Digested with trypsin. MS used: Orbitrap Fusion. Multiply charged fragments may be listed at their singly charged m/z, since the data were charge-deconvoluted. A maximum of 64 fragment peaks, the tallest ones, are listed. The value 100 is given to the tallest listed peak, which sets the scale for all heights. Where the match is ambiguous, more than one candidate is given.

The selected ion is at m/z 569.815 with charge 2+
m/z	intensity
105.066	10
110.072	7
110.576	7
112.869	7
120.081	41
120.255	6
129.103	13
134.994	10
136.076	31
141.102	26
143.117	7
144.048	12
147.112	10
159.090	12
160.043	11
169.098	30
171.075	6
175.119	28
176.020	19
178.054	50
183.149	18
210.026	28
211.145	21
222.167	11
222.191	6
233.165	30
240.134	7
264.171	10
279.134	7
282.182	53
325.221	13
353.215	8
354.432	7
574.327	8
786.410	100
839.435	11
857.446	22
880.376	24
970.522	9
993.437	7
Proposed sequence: APLAPDLSQAR (confidence 99%)
Chemical formula: C49H83N15O16
Explained intensity: 48%
Backbone bonds with an ion: 5 of 10
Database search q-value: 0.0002
Neutral mass: 1137.615 Da
Order not shown by the fragments: A1-P2, P5-D6, L7-A10
Peak identities: 175.119 y1; 574.327 y5; 786.410 y7; 857.446 y8; 970.522 y9; 169.098 b2; 282.182 b3; 353.215 b4; 839.435 y8-H2O; 264.171 b3-H2O; 141.102 a2; 325.221 a4; 183.149 int. PL-CO; 211.145 int. PL